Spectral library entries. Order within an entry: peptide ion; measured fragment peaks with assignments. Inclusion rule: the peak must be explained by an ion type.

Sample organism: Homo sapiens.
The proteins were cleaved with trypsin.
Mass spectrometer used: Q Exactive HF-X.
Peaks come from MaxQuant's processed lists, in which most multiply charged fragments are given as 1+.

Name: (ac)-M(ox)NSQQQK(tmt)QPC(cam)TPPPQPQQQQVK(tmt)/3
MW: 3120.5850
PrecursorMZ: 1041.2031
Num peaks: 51
101.071 31 imm. Q
167.118 36 internal PP-CO
190.053 159 b1+
195.113 54 internal PP
198.124 29 internal QP-CO
199.108 24 internal TP
202.082 34 internal NS
226.119 123 internal QP
230.170 94 cleaved tag
240.098 33 b2-CH4SO+
257.124 26 internal QQ
258.091 63 internal PC(cam)
304.096 52 b2+
312.130 21 internal NSQ-H2O
323.171 111 internal PPQ
330.141 37 internal NSQ
341.127 40 internal PC(cam)T-H2O
354.177 58 internal QPQ
359.138 53 internal PC(cam)T
373.118 31 b3-H2O+
376.276 170 y1+
391.128 50 b3+
420.224 211 internal PPPQ
475.345 94 y2+
486.324 72 internal QK(tmt)
586.381 26 y3-NH3+
603.404 95 y3+
614.385 67 internal QQK(tmt)
647.245 21 b5+
714.438 31 y4-NH3+
731.463 100 y4+
742.441 49 internal QQQK(tmt)
842.496 33 y5-NH3+
859.521 95 y5+
1067.608 54 y7-NH3+
1068.562 94 b7-CH4SO+
1084.633 778 y7+
1132.564 148 b7+
1196.623 268 b8-CH4SO+
1232.623 29 a8+
1243.596 20 b8-NH3+
1260.620 263 b8+
1292.712 21 y9-NH3+
1309.744 376 y9+
1389.771 44 y10-NH3+
1406.796 978 y10+
1453.701 24 b10-CH4SO+
1486.825 34 y11-NH3+
1503.849 999 y11+
1554.756 43 b11-CH4SO+
1618.749 70 b11+
Assignment confidence: near certain

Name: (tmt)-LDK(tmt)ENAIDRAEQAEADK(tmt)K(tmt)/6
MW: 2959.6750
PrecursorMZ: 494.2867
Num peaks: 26
102.055 226 imm. E
230.170 669 cleaved tag
376.276 237 y1+
458.280 116 b2+
733.533 287 y2+
815.539 340 b3+
848.561 307 y3+
916.587 178 a4+
919.597 999 y4+
944.581 457 b4+
1030.629 354 y5-H2O+
1048.640 345 y5+
1058.625 607 b5+
1101.666 180 y6-H2O+
1119.677 127 y6+
1129.663 301 b6+
1513.874 265 b9+
1685.958 286 a11+
1696.928 112 b11-NH3+
1701.924 143 y11-NH3+
1713.954 595 b11+
1814.017 369 y12-H2O+
1832.028 196 y12+
1842.012 485 b12+
1885.054 225 y13-H2O+
1913.048 117 b13+
Assignment confidence: very likely
Other contenders: (tmt)-LDK(tmt)ENALDRAEQAEADK(tmt)K(tmt), long shot